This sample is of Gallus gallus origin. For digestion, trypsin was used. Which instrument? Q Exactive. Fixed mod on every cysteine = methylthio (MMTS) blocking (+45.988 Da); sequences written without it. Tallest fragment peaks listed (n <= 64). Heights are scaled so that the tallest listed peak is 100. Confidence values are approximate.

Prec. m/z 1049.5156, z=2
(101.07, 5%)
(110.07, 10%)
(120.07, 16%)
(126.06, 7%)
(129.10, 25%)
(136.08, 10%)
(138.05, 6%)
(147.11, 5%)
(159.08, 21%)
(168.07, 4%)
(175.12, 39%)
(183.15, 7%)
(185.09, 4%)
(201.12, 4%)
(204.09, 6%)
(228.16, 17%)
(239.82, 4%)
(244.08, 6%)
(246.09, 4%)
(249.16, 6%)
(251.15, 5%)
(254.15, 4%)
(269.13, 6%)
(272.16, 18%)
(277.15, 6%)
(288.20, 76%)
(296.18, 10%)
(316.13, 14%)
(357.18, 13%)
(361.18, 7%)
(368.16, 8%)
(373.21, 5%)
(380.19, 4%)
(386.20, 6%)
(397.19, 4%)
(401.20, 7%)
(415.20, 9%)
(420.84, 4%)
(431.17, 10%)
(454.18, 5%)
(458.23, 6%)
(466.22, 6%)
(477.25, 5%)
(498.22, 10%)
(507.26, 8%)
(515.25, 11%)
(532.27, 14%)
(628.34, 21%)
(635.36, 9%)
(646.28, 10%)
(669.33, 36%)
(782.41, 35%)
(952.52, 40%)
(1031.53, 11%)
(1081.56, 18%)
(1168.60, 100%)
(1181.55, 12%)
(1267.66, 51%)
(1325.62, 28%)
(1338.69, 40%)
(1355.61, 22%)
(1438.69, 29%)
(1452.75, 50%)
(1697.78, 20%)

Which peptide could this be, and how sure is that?
* SALENMNAVSEGILHEDLR | 99%

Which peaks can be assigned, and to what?
175.12 (y1), 288.20 (y2), 532.27 (y4), 669.33 (y5), 782.41 (y6), 952.52 (y8), 1081.56 (y9), 1168.60 (y10), 1267.66 (y11), 1338.69 (y12), 1452.75 (y13), 272.16 (b3), 401.20 (b4), 515.25 (b5), 646.28 (b6), 386.20 (y3-17), 254.15 (b3-18), 498.22 (b5-17), 373.21 (a4), 246.09 (int(NM)), 251.15 (int(LH)), 357.18 (int(LEN)), 380.19 (int(LHE)), 431.17 (int(NMNA)), 110.07 (imm. H)